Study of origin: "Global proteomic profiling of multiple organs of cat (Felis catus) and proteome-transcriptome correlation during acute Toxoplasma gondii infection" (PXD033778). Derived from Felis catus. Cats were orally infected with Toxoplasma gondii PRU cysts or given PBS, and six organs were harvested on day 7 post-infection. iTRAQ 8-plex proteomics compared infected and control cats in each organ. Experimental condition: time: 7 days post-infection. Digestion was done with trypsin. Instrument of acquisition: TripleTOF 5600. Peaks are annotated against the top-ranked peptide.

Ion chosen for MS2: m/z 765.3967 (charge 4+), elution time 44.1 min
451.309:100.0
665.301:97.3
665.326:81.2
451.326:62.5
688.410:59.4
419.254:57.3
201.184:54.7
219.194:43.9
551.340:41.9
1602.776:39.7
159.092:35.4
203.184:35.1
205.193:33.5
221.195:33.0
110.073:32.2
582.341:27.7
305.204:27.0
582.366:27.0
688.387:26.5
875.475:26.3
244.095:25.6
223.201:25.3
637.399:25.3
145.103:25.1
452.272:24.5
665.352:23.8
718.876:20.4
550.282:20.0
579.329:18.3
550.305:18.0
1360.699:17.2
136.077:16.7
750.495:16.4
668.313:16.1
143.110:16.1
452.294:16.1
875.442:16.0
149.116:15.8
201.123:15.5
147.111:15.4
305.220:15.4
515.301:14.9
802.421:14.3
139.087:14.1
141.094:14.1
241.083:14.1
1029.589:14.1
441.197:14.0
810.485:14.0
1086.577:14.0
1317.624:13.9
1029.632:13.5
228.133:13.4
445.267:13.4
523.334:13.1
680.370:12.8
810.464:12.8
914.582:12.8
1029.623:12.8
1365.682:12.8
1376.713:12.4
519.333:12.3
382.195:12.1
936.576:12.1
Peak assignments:
m/z 451.326: y1+ +K[iTRAQ8plex]
m/z 582.366: y2+ +M
m/z 810.464: y4+ +DL
m/z 551.340: b2+ +[iTRAQ8plex]-FV
m/z 688.410: b3+ +H
m/z 914.582: b5+ +LL
m/z 1029.589: b6+ +D
m/z 515.301: b6++
m/z 579.329: b7++ +Q
m/z 680.370: b9++ +SD
m/z 1602.776: b11+ +QD
m/z 875.442: b12++ +F
m/z 110.073: imm(H)
Candidate: [iTRAQ8plex]-FVHLLDQSDQDFQEELDLMK[iTRAQ8plex] (prob. 0.99)
Modifications: an iTRAQ 8-plex tag on the N-terminus and an iTRAQ 8-plex tag on K20
Elemental formula: C122[13C]14H212N32[15N]2O43S
Monoisotopic mass: 3057.5579 Da
Precursor error: -0.1 ppm
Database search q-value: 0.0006
Protein: IQ motif containing GTPase activating protein 1 (IQGAP1, A0ABI7Y4J9)
Protein's organism: Felis catus
Order not fixed by the main ion series: F1-V2, S8-D9, Q10-D11, Q13-L16, D17-L18